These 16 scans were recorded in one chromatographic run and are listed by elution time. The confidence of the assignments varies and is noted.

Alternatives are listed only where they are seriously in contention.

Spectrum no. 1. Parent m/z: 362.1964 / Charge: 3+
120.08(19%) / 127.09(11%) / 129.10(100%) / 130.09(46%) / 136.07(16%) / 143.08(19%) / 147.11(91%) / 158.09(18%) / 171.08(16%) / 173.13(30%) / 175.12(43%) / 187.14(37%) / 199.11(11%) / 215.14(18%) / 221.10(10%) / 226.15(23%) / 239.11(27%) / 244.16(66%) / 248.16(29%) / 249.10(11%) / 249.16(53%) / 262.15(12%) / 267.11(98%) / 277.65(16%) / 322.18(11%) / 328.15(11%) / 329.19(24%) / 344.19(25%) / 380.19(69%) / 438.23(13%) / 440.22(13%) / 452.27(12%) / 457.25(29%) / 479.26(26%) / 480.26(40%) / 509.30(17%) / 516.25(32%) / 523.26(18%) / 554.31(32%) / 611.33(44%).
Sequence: KPETLGSNT[Dehydrated]R
Reliability: speculative, 20%
Next best: KPETLGS[Dehydrated]NTR, speculative, 15%
Localization is not certain.
Peak identities for the first candidate: y1-NH3 at 158.09, y1 at 175.12, b2 at 226.15, b4-H2O at 438.23, y5 at 516.25, y6-H2O at 611.33

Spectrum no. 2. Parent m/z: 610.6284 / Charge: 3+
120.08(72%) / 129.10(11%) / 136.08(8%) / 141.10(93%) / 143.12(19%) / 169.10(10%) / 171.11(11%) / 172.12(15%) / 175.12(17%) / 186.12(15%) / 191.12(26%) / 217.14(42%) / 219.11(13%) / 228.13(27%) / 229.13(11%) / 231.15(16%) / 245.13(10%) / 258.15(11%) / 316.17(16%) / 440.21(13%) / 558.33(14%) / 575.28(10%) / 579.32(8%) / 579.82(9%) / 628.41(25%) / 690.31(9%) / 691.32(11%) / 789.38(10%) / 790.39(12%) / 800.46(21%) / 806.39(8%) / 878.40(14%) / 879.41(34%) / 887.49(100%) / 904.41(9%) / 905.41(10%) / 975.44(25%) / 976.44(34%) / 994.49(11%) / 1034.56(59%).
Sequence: FAGPYDK[Carbamidomethyl]GEYSPSVQK
Reliability: speculative, 35%
Peak identities: imm. F at 120.08, y1-H2O at 129.10, imm. Y at 136.08, a2 at 191.12, b2 at 219.11, y2-NH3 at 258.15, y5 at 558.33, y14++ at 806.39, y9 at 994.49

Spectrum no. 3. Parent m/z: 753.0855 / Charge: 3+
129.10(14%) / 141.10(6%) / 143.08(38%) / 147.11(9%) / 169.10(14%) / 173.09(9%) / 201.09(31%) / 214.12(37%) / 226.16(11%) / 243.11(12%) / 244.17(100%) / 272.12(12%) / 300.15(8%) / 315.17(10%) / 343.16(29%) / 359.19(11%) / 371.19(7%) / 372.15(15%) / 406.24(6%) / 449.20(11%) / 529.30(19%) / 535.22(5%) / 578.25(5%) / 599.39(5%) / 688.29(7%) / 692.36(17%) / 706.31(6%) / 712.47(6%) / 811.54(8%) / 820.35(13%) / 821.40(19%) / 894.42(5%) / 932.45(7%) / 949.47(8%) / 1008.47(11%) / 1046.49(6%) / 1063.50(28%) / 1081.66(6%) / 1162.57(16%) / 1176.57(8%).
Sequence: KSVK[Carbamidomethyl]VIVVGNPANTNC[Carbamidomethyl]LTASK
Reliability: speculative, 30%
Next best: K[Carbamidomethyl]SVKVIVVGNPANTNC[Carbamidomethyl]LTASK, speculative, 10%
Localization is not certain.
Peak identities for the first candidate: y1-H2O at 129.10, y1 at 147.11, y4 at 406.24, b5 at 599.39, b6 at 712.47, b7 at 811.54, y8 at 894.42, y9 at 1008.47, b10 at 1081.66, y11 at 1176.57

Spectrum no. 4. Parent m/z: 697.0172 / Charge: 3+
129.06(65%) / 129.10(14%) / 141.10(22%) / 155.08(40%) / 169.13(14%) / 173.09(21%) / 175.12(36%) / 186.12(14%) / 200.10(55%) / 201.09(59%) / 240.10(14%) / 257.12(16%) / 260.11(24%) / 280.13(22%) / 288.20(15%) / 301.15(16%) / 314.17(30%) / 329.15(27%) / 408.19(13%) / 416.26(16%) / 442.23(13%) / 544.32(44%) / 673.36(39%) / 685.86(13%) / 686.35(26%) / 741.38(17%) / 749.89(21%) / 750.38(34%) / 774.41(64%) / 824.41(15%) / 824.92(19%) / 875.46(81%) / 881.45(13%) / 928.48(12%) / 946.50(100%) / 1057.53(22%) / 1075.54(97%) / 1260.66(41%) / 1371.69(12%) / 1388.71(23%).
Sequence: GAAELMQQK[Carbamidomethyl]EATTEQQLR
Reliability: good, 90%
Precursor error: +1.3 ppm
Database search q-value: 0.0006
Protein's organism: Mus musculus
Stretches of unproven order: G1-A2, M6-Q7
Peak identities: b2 at 129.06, internal AT-H2O at 155.08, internal AT at 173.09, y1 at 175.12, b3 at 200.10, internal AE at 201.09, internal QQ at 257.12, internal MQ at 260.11, y2 at 288.20, a4 at 301.15, internal AEL at 314.17, b4 at 329.15, y3 at 416.26, b5 at 442.23, y4 at 544.32, y5 at 673.36, y11-H2O++ at 685.86, y11-NH3++ at 686.35, y12-H2O++ at 749.89, y12-H2O++ isotope at 750.38, y6 at 774.41, y13++ at 824.41, y13++ isotope at 824.92, y7 at 875.46, y8-H2O at 928.48, y8 at 946.50, y9-H2O at 1057.53, y9 at 1075.54, y10 at 1260.66, y11-NH3 at 1371.69, y11 at 1388.71

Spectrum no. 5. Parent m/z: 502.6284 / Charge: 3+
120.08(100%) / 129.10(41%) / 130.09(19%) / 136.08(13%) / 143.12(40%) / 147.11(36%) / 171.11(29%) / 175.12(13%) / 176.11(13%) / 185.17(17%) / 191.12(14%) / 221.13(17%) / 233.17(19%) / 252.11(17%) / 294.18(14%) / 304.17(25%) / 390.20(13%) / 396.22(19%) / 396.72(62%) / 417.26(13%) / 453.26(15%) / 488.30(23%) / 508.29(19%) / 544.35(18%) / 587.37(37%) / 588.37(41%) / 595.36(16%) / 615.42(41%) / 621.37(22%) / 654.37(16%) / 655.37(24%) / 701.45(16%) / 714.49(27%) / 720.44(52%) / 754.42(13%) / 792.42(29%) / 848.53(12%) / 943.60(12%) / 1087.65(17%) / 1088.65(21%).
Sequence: VAFTGSTQVGK[Carbamidomethyl]LIK
Reliability: speculative, 35%
Peak identities: imm. F at 120.08, y1-H2O at 129.10, y1-NH3 at 130.09, a2 at 143.12, y1 at 147.11, b2 at 171.11, y5 at 615.42, y6 at 714.49, y8 at 943.60, y10 at 1087.65, y10 isotope at 1088.65

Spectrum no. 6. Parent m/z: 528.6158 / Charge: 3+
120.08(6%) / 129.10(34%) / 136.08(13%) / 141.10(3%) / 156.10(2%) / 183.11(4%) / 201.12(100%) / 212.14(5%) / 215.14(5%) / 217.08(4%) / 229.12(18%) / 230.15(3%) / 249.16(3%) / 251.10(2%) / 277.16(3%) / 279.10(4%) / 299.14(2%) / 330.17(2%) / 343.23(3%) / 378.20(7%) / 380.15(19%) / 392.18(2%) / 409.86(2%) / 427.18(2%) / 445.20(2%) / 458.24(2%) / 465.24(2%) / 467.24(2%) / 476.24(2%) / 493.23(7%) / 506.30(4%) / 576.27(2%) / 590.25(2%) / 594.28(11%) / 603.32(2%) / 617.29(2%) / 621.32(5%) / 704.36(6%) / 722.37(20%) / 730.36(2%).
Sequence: FSGVYLEK[Carbamidomethyl]EVVEK
Reliability: speculative, 25%
Next best: [Carbamidomethyl]-FSGVYLEKEVVEK, speculative, 10%
Localization is not certain.
Peak identities for the first candidate: imm. F at 120.08, y1-H2O at 129.10, imm. Y at 136.08

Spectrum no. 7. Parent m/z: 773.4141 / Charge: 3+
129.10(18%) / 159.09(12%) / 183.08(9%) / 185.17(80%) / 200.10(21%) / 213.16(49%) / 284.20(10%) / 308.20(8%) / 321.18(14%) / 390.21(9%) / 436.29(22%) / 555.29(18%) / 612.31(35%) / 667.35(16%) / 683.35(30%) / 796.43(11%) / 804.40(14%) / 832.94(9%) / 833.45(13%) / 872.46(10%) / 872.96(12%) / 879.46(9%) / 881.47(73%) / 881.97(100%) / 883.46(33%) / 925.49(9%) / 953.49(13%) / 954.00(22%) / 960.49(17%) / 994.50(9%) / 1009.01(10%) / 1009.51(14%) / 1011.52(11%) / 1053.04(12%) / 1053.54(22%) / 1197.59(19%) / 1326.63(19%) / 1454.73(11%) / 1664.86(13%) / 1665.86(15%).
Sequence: LVAQGSPPLKEWQSLAGPHSSK via the M+1 peak
Reliability: firm, 98%
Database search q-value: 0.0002
Protein's organism: Mus musculus
Stretches of unproven order: L1-V2, G5-S6, P8-L9, P18-H19, S20-K22
Peak identities: y1-H2O at 129.10, imm. W at 159.09, a2 at 185.17, internal AQ at 200.10, b2 at 213.16, b3 at 284.20, internal PPL at 308.20, y3 at 321.18, y8-NH3++ at 390.21, internal PPLK at 436.29, y5 at 555.29, y6 at 612.31, y7 at 683.35, y8 at 796.43, y15++ at 832.94, y15++ isotope at 833.45, y16-H2O++ at 872.46, b17-H2O++ at 872.96, y16++ at 881.47, b17++ at 881.97, y9 at 883.46, y18++ at 953.49, y18++ isotope at 954.00, y10-NH3 at 994.50, y19-NH3++ at 1009.01, y19-NH3++ isotope at 1009.51, y10 at 1011.52, y20++ at 1053.04, y20++ isotope at 1053.54, y11 at 1197.59, y12 at 1326.63, y13 at 1454.73, y15 at 1664.86, y15 isotope at 1665.86

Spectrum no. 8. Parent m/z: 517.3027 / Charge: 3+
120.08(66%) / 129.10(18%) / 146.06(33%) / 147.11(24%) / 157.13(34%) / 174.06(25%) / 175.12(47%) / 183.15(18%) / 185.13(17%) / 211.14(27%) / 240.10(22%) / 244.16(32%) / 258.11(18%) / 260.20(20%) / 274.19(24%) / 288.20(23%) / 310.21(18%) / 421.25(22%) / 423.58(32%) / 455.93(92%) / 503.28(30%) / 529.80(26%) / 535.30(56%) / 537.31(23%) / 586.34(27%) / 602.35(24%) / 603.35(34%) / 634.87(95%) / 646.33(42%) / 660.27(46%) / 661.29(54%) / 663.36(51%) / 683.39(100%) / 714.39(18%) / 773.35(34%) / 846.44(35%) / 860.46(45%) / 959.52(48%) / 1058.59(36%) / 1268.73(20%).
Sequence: LAPPLVIK[Carbamidomethyl]EDEIR
Reliability: fair, 70%
Peak identities: a2 at 157.13, y1 at 175.12, b2 at 185.13, y2 at 288.20, internal PLV at 310.21, y10+++ at 423.58, y11+++ at 455.93, y8++ at 529.80, y9++ at 586.34, y10++ at 634.87, y11++ at 683.39, y6 at 846.44, y7 at 959.52, y8 at 1058.59, y10 at 1268.73

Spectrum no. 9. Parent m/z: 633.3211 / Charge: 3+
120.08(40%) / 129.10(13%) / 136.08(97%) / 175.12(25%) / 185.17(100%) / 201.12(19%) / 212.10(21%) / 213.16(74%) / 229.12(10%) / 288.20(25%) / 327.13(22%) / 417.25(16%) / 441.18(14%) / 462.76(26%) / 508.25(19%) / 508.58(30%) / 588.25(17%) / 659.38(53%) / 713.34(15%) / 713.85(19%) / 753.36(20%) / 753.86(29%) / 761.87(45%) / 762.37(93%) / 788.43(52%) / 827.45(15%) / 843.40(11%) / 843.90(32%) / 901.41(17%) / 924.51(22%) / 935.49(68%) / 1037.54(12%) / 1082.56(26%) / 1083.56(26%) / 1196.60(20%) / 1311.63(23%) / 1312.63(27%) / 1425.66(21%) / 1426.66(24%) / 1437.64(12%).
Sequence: VLYPNDNFFEGK[Carbamidomethyl]ELR
Reliability: fair, 75%
Peak identities: imm. F at 120.08, imm. Y at 136.08, y1 at 175.12, a2 at 185.17, internal PN at 212.10, b2 at 213.16, y2 at 288.20, internal PND at 327.13, y3 at 417.25, internal PNDN at 441.18, y12+++ at 508.25, y12+++ isotope at 508.58, y5 at 659.38, y11++ at 713.34, y11++ isotope at 713.85, y12-NH3++ at 753.36, y12-NH3++ isotope at 753.86, y12++ at 761.87, y6 at 788.43, y13++ at 843.40, y7 at 935.49, y8 at 1082.56, y8 isotope at 1083.56, y9 at 1196.60, y10 at 1311.63, y10 isotope at 1312.63, y11 at 1425.66, y11 isotope at 1426.66

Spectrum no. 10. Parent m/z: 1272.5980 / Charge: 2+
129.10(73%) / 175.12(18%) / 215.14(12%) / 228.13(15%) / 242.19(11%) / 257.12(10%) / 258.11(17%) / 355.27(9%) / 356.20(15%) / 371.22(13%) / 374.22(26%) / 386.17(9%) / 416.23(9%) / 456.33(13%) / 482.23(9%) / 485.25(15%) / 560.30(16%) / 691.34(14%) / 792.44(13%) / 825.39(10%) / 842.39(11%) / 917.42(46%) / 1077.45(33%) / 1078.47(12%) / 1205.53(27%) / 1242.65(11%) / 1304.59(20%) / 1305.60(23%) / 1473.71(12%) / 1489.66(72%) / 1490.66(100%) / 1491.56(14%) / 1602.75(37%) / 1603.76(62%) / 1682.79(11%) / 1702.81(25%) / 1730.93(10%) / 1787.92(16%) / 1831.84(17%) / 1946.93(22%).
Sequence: VQQEIDEVIGQVQC[Carbamidomethyl]PEMADQAR via the M+1 peak
Reliability: good, 85%
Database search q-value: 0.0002
Protein's organism: Mus musculus
Stretches of unproven order: V1-Q2, I5-E7, G10-Q11, P15-D19, Q20-A21
Peak identities: y1 at 175.12, b2 at 228.13, b3 at 356.20, y3 at 374.22, internal QQE at 386.17, b4 at 485.25, b7 at 842.39, y8 at 917.42, y9 at 1077.45, y10 at 1205.53, y11 at 1304.59, y11 isotope at 1305.60, y13 at 1489.66, y13 isotope at 1490.66, y14 at 1602.75, y14 isotope at 1603.76

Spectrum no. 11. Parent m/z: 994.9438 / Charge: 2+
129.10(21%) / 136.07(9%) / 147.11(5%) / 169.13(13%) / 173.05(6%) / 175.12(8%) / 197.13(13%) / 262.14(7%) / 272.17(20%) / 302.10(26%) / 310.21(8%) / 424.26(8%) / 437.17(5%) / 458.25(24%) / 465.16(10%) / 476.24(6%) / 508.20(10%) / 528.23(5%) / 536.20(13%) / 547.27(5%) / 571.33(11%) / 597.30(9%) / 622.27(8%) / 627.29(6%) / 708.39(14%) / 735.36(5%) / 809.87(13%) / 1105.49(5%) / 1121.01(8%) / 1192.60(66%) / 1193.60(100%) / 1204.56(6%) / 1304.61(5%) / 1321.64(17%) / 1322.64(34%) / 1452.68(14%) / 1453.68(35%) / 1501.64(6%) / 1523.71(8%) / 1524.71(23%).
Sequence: N[Deamidated]GEYAMEPNC[Carbamidomethyl]LHIWPR via the M+1 peak
Reliability: good, 90%
Protein's organism: Mus musculus
Stretches of unproven order: N1-G2, P8-L11
Peak identities: imm. Y at 136.07, b2 at 173.05, y1 at 175.12, y2 at 272.17, b3 at 302.10, y3 at 458.25, b4 at 465.16, a5 at 508.20, b5 at 536.20, y4 at 571.33, internal PNC[Carbamidomethyl]LH at 622.27, y5 at 708.39, internal PNC[Carbamidomethyl]LHI at 735.36, y9 at 1192.60, y9 isotope at 1193.60, y10-NH3 at 1304.61, y10 at 1321.64, y10 isotope at 1322.64, y11 at 1452.68, y11 isotope at 1453.68, y12 at 1523.71, y12 isotope at 1524.71

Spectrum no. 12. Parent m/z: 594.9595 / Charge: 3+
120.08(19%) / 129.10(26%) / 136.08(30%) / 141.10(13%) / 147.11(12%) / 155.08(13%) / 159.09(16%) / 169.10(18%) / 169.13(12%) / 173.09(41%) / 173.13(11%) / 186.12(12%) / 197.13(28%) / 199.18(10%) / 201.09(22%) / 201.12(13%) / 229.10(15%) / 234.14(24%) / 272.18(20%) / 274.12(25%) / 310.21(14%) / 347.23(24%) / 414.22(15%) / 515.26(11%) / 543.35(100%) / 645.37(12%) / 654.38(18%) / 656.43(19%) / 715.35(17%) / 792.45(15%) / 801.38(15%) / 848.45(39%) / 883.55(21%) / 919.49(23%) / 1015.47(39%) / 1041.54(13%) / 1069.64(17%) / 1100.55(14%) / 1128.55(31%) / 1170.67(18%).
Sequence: DWYDVK[Carbamidomethyl]APAMFNIR
Reliability: speculative, 35%
Peak identities: imm. F at 120.08, imm. Y at 136.08, imm. W at 159.09, a2 at 274.12, y7 at 848.45, y8 at 919.49, b8-NH3 at 1015.47

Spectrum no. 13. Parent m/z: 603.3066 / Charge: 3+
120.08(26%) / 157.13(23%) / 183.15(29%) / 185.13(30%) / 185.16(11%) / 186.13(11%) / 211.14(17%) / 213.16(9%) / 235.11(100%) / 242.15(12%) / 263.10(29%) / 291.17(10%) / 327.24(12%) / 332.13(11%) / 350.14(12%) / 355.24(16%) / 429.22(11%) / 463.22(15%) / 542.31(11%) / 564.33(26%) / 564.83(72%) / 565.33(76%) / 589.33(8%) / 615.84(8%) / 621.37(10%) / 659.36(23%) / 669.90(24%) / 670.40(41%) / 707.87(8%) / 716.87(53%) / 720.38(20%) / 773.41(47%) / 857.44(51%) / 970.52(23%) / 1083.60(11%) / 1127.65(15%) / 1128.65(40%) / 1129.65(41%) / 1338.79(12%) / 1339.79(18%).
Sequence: DFIDSFLIHMQK[Carbamidomethyl]EK
Reliability: tentative, 45%
Next best: DFIDSFLIHMQKEK[Carbamidomethyl], speculative, 25%
Localization is not certain.
Peak identities for the first candidate: imm. F at 120.08, a2 at 235.11, b2 at 263.10, internal DSF-H2O at 332.13, internal DSF at 350.14, y6++ at 429.22, internal FIDS at 463.22, y8++ at 542.31, y4 at 589.33, y9++ at 615.84, y10++ at 659.36, y11-H2O++ at 707.87, y11++ at 716.87, y5 at 720.38, y12++ at 773.41, y6 at 857.44, y7 at 970.52, y8 at 1083.60

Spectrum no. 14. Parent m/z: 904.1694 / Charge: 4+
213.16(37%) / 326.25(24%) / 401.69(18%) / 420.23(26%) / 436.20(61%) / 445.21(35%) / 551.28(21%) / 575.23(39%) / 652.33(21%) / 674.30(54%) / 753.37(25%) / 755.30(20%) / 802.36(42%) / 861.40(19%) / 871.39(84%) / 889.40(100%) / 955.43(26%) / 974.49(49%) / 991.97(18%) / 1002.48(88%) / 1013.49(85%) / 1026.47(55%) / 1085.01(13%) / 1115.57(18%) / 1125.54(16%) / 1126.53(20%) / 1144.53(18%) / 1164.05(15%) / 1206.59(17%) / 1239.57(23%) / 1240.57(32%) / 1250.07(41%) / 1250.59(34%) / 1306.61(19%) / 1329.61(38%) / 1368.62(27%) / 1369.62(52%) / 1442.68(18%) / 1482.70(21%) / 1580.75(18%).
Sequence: C[Carbamidomethyl]REEVQSILGDGTSVTWDHLGQ[Deamidated]MPYTTMC[Carbamidomethyl]IK
Reliability: tentative, 60%
Next best: C[Carbamidomethyl]REEVQSILGDGTSVTWDHLGQMPYTTMC[Carbamidomethyl]IK via the M+1 peak, speculative, 30%
A deamidated peptide is hard to tell from a heavier isotope of the unmodified one.
Protein's organism: Mus musculus
Peak identities for the first candidate: b6++ at 401.69, y3 at 420.23, b7-H2O++ at 436.20, b7++ at 445.21, y4 at 551.28, b4 at 575.23, y5 at 652.33, b5 at 674.30, y6 at 753.37, b6 at 802.36, a7 at 861.40, b7-H2O at 871.39, b7 at 889.40, a8 at 974.49, y16++ at 991.97, b8 at 1002.48, y8 at 1013.49, y18++ at 1085.01, b9 at 1115.57, y19-H2O++ at 1126.53, y9 at 1144.53, y20++ at 1164.05, y22++ at 1250.07, y23++ at 1306.61, y13 at 1580.75

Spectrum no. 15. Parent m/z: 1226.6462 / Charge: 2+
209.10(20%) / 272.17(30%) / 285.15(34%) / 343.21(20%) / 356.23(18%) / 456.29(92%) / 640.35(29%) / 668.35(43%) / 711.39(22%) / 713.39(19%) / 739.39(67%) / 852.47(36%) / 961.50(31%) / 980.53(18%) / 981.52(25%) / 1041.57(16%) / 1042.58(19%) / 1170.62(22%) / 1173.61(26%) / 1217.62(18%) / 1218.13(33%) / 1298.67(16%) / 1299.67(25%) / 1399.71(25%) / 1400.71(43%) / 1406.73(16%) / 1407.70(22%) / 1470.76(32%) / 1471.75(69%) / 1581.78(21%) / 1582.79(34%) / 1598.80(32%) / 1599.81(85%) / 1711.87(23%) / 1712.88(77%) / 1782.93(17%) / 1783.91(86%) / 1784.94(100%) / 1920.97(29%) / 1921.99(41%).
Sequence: LGNVFHAIQATEQ[Deamidated]SIQAADLAPR via the M+1 peak
Reliability: fair, 75%
Next best: LGNVFHAIQATEQSIQAADLAPR via the M+2 peak, speculative, 5%
A deamidated peptide is hard to tell from a heavier isotope of the unmodified one.
Protein's organism: Mus musculus
Peak identities for the first candidate: internal HA at 209.10, y2 at 272.17, y3 at 343.21, y4 at 456.29, a6 at 640.35, b6 at 668.35, a7 at 711.39, y7 at 713.39, b7 at 739.39, b8 at 852.47, b9 at 980.53, b9 isotope at 981.52, y10 at 1041.57, y10 isotope at 1042.58, y11 at 1170.62, prec-NH3++ at 1217.62, prec-NH3++ isotope at 1218.13, y12 at 1299.67, y13 at 1400.71, y14 at 1471.75, y15-H2O at 1581.78, y15-NH3 at 1582.79, y15 at 1599.81, y16 at 1712.88, y17 at 1783.91, y18 at 1920.97

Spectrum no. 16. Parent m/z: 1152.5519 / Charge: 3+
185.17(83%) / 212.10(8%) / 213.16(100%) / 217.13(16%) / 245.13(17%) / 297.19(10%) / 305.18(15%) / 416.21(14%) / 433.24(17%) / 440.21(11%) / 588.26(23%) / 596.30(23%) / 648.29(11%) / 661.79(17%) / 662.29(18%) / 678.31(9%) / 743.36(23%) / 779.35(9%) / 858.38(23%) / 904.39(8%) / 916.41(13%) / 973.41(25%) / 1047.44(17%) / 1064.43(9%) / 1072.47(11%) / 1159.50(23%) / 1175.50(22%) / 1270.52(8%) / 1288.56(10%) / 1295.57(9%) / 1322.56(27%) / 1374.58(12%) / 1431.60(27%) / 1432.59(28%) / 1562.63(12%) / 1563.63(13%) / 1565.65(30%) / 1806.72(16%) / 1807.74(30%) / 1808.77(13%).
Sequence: LVLPGGIDTHTHMQFPFMGSQ[Deamidated]SVDDFYQGTK via the M+1 peak
Reliability: fair, 75%
Next best: LVLPGGIDTHTHMQFPFMGSQSVDDFYQGTK via the M+2 peak, speculative, 15%
A deamidated peptide is hard to tell from a heavier isotope of the unmodified one.
Protein's organism: Mus musculus
Peak identities for the first candidate: a2 at 185.17, b2 at 213.16, y3 at 305.18, y4-NH3 at 416.21, y4 at 433.24, y5 at 596.30, y6 at 743.36, y7 at 858.38, y16++ at 904.39, y8 at 973.41, y9 at 1072.47, y10 at 1159.50, y11-H2O at 1270.52, y11 at 1288.56, y13 at 1432.59, y14 at 1563.63, y16 at 1807.74

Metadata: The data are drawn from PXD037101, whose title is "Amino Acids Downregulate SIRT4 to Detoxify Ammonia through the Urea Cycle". Species of origin: Mus musculus. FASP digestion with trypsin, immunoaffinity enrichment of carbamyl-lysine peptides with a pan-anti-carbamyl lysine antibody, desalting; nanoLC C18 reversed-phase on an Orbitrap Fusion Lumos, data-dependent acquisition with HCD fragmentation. Recorded for this sample: material: liver; extract: carbamyl-lysine peptide immunoenrichment. Digestion of the proteins employed trypsin. Instrument: Orbitrap Fusion Lumos; fragmentation: HCD.